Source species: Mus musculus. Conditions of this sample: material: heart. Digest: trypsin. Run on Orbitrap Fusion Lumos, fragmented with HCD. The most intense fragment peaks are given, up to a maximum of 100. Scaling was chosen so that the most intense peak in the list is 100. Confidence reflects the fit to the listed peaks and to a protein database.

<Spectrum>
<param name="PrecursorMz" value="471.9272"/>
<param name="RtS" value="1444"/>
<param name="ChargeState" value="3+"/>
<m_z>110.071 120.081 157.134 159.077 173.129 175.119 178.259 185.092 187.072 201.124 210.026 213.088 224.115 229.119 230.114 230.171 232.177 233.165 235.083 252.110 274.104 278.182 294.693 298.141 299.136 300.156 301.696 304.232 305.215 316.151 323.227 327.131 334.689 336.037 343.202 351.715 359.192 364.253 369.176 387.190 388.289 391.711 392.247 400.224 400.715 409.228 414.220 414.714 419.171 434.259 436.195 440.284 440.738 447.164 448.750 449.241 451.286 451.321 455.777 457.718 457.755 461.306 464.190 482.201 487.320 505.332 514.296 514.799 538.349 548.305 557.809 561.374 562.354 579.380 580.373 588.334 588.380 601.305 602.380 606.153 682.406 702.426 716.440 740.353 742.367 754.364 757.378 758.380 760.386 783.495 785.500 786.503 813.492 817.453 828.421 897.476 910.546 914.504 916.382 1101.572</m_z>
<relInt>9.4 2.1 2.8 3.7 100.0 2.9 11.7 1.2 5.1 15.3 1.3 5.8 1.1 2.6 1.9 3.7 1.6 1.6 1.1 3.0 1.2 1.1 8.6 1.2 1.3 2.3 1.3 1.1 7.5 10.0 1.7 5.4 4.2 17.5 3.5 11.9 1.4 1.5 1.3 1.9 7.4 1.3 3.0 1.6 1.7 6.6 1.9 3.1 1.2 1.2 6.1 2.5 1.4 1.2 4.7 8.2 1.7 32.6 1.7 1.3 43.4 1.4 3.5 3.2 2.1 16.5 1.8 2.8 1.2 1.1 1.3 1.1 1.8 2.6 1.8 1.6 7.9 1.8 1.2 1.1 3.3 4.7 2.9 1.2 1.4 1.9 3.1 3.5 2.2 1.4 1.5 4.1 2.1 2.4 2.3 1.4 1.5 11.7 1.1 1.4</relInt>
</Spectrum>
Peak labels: 451.321 = y1+, 588.380 = y2+, 294.693 = y2++, 702.426 = y3+, 351.715 = y3++, 817.453 = y4+, 409.228 = y4++, 914.504 = y5+, 457.755 = y5++, 514.296 = y6++, 201.124 = b2+, 316.151 = b3+, 387.190 = b4+, 343.202 = y3-NH3++, 400.224 = y4-H2O++, 400.715 = y4-NH3++, 897.476 = y5-NH3+, 448.750 = y5-H2O++, 449.241 = y5-NH3++, 298.141 = b3-H2O+, 369.176 = b4-H2O+, 173.129 = a2+, 359.192 = a4+, 159.077 = int(DA-CO), 185.092 = int(PD-CO), 187.072 = int(DA), 213.088 = int(PD), 224.115 = int(NH-CO), 229.119 = int(LD), 252.110 = int(NH), 300.156 = int(LDA), 327.131 = int(PDN), 464.190 = int(PDNH), 110.071 = imm(H), 305.215 = intact tag
Call: SLDAIPDNHK[TMTpro] (99%)
Modified residues: a TMTpro tag on K10
Calculated mass: 1412.7584 Da
Bonds covered: 8 of 9
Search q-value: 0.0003
Protein: F-actin-capping protein subunit beta (Capzb, P47757)
Residues: 245-254
Precursor neutral mass: 1412.760 Da
Order taken from the database: S1-L2